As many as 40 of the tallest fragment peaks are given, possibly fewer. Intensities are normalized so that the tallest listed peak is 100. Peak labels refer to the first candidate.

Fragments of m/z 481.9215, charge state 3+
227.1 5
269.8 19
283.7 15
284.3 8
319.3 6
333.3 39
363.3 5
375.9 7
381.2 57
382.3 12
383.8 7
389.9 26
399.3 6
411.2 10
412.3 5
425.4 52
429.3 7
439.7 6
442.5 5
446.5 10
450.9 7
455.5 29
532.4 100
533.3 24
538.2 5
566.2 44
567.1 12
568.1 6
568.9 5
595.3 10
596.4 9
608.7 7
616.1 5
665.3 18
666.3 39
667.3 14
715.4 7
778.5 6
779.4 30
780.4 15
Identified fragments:
381.2  y3
595.3  y5
666.3  y6
779.4  y7
439.7  y8²⁺
566.2  b4
283.7  b4²⁺
665.3  b5
333.3  b5²⁺
778.5  b6
389.9  b6²⁺
425.4  b7²⁺
532.4  b9²⁺
411.2  b3-H2O
382.3  y3 M+1
567.1  b4 M+1
667.3  y6 M+1
780.4  y7 M+1
Match: HYQHVLAVDPEK(+8), 99%
Modified residues: a heavy SILAC label on K12
Theoretical neutral mass: 1442.7398 Da
Precursor mass error: +2.0 ppm
Share of listed intensity explained: 72%
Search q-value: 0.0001
Protein match: Amyloid beta precursor like protein 2 (APLP2, Q06481)
Protein positions: 510-521
Species: Homo sapiens
Stretches of unproven order: H1-H4, V8-D9, P10-K12

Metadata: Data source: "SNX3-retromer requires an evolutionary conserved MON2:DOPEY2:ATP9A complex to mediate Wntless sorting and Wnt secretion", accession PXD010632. Sample from Homo sapiens. Recorded for this sample: strain: RPE-1; material: cell lysate; extract: GFP nanotrap immunoprecipitation; silac channels: GFP (light), GFP-SNX3 (medium), GFP-SNX12 (heavy). The protease used was trypsin. Mass spectrometer: LTQ Orbitrap Velos. Fragmentation method: CID. Fragment m/z values are accurate only to about 0.5.